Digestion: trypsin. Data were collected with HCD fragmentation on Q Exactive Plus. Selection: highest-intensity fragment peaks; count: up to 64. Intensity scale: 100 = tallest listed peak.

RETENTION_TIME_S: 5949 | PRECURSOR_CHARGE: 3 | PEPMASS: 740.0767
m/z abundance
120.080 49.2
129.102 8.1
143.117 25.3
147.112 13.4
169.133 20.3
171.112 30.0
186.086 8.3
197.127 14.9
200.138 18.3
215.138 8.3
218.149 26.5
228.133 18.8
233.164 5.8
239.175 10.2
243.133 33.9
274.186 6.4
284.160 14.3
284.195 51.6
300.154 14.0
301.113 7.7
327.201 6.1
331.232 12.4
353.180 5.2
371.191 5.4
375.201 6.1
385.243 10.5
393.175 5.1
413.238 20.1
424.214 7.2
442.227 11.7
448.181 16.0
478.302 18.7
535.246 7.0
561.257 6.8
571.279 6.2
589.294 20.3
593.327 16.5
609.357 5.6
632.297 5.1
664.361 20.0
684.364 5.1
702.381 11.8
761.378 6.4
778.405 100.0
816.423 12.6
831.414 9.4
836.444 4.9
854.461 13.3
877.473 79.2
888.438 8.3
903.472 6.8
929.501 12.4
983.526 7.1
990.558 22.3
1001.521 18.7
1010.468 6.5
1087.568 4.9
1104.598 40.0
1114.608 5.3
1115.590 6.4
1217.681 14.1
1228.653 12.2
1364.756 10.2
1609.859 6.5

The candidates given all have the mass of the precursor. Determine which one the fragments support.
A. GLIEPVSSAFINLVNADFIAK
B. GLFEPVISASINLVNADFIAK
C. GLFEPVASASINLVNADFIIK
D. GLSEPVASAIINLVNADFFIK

It's A: GLIEPVSSAFINLVNADFIAK. How many b and y ions does each candidate match? 21 for A, 16 for B, 2 for C and 3 for D.

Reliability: 0.99
Assigned peaks:
* 778.405 = y7+
* 877.473 = y8+
* 284.195 = b3+
* 120.080 = imm. F
* 1104.598 = y10+
* 243.133 = IE internal
* 171.112 = b2+
* 218.149 = y2+
* 143.117 = a2+
* 990.558 = y9+
* 169.133 = PV-CO internal
* 589.294 = PVSSAF internal
* 413.238 = b4+
* 664.361 = y6+
* 228.133 = IN internal
* 1001.521 = b10+
* 478.302 = y4+
* 200.138 = y2-H2O+
* 593.327 = y5+
* 448.181 = NADF internal
* 197.127 = PV internal
* 284.160 = PVS internal
* 1217.681 = y11+
* 147.112 = y1+
* 854.461 = b9+
* 331.232 = y3+
* 1228.653 = b12+
* 442.227 = PVSSA internal
* 385.243 = a4+
* 1364.756 = y12+
* 186.086 = NA internal
* 215.138 = IE-CO internal
* 129.102 = y1-H2O+
* 301.113 = NAD internal
* 1609.859 = y15+
* 761.378 = y7-NH3+
* 327.201 = NLV internal
* 375.201 = FIN internal
* 609.357 = b6+
* 371.191 = PVSS internal
* 1114.608 = b11+
* 393.175 = SSAF internal
* 836.444 = b9-H2O+
* 1087.568 = y10-NH3+